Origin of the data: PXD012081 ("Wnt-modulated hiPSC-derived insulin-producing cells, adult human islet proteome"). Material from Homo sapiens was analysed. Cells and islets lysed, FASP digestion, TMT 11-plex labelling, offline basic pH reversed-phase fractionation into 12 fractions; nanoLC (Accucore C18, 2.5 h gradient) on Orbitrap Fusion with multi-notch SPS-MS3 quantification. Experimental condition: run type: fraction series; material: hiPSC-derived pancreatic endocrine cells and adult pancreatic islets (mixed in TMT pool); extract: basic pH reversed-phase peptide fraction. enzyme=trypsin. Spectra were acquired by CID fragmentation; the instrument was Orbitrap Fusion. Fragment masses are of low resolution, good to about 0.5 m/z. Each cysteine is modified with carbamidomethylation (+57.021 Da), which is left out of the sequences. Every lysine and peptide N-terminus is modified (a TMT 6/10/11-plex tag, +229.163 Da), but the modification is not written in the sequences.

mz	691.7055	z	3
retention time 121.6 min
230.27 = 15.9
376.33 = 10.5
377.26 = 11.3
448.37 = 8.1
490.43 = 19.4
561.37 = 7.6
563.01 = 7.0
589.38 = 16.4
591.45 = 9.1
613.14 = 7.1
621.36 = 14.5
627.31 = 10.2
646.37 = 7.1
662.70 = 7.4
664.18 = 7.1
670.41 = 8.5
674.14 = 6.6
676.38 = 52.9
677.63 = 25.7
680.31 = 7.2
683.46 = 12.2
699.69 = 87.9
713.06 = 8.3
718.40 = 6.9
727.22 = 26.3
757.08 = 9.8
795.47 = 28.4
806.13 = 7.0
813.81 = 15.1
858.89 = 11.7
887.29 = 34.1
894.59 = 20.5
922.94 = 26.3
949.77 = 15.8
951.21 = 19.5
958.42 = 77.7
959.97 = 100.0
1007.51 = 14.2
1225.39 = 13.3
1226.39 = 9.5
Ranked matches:
#1 AFLDALQNQAEASSK plus a sodium ion in place of a proton (+21.982 Da), site not determined 90%
Source protein: Heat shock protein 75 kDa, mitochondrial (TRAP1, Q12931); Neutral mass: 2072.095 Da
Explained peaks:
y1: 376.33
b2: 448.37
b3: 561.37
y4: 621.36
y10 2+: 664.18
b4: 676.38
y11 2+: 699.69
b11 2+: 727.22
y12 2+: 757.08
b13 2+: 806.13
y13 2+: 813.81
y14 2+: 887.29